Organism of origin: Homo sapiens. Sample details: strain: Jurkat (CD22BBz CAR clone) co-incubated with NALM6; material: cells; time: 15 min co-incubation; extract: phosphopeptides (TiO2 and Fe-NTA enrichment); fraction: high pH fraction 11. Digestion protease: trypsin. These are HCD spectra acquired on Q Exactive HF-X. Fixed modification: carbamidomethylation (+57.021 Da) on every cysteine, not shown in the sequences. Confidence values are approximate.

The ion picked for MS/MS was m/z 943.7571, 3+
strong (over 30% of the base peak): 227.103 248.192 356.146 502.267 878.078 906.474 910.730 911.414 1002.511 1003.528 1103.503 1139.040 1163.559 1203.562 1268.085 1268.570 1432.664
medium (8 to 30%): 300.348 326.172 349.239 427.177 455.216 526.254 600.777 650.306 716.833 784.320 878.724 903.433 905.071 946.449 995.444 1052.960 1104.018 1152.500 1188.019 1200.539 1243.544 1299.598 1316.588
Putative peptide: VPEEAAQDR(+6)PMS(ph)PGDCPPETTETPK(+4), 99%
PTMs: a heavy SILAC label on R9, phosphorylation on S12 and a SILAC label on K25; Chemical formula: C107[13C]6H176[2H]4N31O47PS2; Backbone bonds with an ion: 12 of 24; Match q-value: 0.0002; Source protein: Probable splicing factor YJU2B (YJU2B, P13994); Residues: 321-345; Protein's organism: Homo sapiens
Peak assignments:
227.103,int. PE
248.192,y2
326.172,b3
349.239,y3
356.146,int. PEE
455.216,b4
502.267,y9++
526.254,b5
650.306,b12-H3PO4++
716.833,y13++
906.474,y8
910.730,y24+++
946.449,y17-H3PO4++
995.444,y17++
1003.528,y9
1052.960,y18++
1139.040,y21-H3PO4++
1152.500,y20++
1163.559,y10
1188.019,y21++
1203.562,y22-H3PO4++
1243.544,y22-H2O++
1268.085,y23-H3PO4++
1432.664,y13